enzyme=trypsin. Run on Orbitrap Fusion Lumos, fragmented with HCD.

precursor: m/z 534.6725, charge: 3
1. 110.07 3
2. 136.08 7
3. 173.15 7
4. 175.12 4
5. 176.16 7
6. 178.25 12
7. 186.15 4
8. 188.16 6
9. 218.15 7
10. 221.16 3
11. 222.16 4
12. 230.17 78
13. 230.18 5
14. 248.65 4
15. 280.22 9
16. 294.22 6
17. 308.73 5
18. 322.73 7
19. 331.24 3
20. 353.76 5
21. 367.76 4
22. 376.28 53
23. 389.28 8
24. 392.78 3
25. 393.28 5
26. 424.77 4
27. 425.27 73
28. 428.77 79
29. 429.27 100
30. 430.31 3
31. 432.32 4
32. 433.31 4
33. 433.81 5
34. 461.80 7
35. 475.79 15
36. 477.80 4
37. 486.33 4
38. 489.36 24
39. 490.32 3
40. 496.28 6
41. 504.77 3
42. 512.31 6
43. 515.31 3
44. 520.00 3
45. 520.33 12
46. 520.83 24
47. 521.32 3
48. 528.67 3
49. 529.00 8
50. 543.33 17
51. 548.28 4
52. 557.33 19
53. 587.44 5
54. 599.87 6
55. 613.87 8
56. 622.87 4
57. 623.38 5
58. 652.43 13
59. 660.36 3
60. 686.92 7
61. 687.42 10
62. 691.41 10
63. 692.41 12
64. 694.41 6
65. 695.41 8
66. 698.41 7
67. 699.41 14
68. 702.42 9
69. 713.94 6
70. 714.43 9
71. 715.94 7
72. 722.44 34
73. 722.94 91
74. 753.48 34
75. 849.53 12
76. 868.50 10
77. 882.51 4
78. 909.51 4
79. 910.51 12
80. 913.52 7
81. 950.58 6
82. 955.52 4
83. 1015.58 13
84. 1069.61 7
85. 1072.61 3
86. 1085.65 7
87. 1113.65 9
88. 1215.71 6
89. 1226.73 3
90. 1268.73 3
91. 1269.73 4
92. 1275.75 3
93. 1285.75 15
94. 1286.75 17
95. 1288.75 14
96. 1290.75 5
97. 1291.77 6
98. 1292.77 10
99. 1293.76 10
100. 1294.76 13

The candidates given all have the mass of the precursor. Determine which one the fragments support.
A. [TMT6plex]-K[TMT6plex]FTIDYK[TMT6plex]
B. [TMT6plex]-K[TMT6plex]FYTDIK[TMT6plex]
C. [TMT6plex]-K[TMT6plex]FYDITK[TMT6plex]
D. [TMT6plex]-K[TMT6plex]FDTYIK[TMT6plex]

The answer is [TMT6plex]-K[TMT6plex]FDTYIK[TMT6plex], option D.

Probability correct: 98%
Fragment ions: 136.08 -> Imm-Y, 230.17 -> cleaved tag, 294.22 -> b1++, 367.76 -> b2++, 376.28 -> y1, 425.27 -> b3++, 475.79 -> b4++, 489.36 -> y2, 528.67 -> precursor-H2O+++, 557.33 -> b5++, 587.44 -> b1, 613.87 -> b6++, 652.43 -> y3, 753.48 -> y4, 849.53 -> b3, 868.50 -> y5, 950.58 -> b4, 1015.58 -> y6, 1085.65 -> a5, 1113.65 -> b5, 1226.73 -> b6